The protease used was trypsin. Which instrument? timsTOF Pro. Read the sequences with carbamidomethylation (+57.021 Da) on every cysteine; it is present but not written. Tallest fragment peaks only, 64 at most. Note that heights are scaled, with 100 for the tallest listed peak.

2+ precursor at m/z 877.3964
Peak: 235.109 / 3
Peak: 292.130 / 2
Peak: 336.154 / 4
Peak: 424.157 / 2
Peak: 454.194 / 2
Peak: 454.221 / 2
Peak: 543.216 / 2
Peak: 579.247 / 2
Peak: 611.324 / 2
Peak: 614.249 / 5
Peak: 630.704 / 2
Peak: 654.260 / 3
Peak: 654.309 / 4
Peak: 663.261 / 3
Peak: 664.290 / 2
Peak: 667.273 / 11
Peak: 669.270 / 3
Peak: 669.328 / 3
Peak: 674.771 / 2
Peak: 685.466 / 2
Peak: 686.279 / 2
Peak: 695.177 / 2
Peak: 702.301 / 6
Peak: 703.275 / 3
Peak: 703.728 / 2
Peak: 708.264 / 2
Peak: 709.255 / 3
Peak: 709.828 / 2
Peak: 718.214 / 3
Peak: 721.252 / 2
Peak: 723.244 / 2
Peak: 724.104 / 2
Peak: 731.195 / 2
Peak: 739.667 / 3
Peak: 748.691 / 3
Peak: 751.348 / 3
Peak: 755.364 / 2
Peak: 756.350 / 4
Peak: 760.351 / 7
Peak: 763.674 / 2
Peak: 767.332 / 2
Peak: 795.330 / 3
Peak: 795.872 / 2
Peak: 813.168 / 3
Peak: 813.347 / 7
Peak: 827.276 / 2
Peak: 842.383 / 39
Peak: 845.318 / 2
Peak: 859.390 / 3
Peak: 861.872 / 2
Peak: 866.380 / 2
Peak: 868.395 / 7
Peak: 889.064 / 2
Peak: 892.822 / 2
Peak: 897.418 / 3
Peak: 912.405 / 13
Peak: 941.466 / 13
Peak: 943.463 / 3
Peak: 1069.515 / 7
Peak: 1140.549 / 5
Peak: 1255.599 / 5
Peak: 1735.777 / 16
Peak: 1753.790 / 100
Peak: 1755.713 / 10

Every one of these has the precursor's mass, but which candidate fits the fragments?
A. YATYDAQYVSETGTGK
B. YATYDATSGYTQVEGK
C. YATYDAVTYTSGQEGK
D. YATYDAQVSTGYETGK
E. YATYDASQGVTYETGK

Answer: D
Totals of matched b and y ions: 11 for A, 9 for B, 9 for C, 15 for D and 9 for E.

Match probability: 99%
Interpreted peaks: precursor+ at 1753.790; y8+ at 842.383; y9+ at 941.466; b8+ at 912.405; b6-H2O+ at 667.273; precursor-H2O++ at 868.395; b7+ at 813.347; y14++ at 760.351; y10+ at 1069.515; b5+ at 614.249; y12+ at 1255.599; y11+ at 1140.549; b3+ at 336.154; y6+ at 654.309; y14-H2O++ at 751.348; b2+ at 235.109; b7-H2O+ at 795.330; y13++ at 709.828; y7+ at 755.364; y15++ at 795.872